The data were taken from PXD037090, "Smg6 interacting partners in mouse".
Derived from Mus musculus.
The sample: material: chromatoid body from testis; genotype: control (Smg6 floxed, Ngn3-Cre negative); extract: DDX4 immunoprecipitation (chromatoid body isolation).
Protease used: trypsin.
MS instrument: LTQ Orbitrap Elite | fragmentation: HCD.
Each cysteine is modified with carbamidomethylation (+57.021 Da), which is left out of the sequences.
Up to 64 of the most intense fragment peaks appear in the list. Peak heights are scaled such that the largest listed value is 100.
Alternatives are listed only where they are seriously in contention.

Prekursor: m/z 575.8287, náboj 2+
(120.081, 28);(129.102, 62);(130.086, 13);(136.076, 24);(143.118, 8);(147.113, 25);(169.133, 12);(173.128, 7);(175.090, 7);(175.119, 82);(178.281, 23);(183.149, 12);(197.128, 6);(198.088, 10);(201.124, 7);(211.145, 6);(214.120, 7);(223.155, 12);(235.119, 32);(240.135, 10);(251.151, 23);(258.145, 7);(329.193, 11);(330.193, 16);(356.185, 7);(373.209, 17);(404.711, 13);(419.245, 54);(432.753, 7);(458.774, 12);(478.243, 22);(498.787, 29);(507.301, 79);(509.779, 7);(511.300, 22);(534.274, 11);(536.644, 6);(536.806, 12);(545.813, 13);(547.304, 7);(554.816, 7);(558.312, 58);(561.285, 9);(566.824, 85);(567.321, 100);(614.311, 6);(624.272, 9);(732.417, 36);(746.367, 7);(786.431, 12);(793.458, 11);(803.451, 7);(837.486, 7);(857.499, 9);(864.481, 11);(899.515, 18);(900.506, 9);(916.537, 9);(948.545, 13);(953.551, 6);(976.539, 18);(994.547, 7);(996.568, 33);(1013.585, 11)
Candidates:
1. HPLIRDMLR (prob. 99%)
Theoretical neutral mass: 1149.6441 Da
Precursor mass error: -1.1 ppm
Explained intensity: 53%
Protein's organism: Mus musculus
Observed mass: 1149.643 Da
Order taken from the database: I4-R5, M7-L8
Peak identities: y1 = 175.12 | int(PL-CO) = 183.15 | int(PL) = 211.15 | b2 = 235.12 | b3-H2O = 330.19 | y3 = 419.25 | y7^2 = 458.77 | y8-NH3^2 = 498.79 | y8^2 = 507.30 | y4 = 534.27 | precursor-H2O^2 = 566.82 | precursor-NH3^2 = 567.32 | b6 = 732.42 | y6-NH3 = 786.43 | y6 = 803.45 | y7-NH3 = 899.52 | y7 = 916.54 | a8 = 948.55 | b8 = 976.54 | y8-NH3 = 996.57 | y8 = 1013.59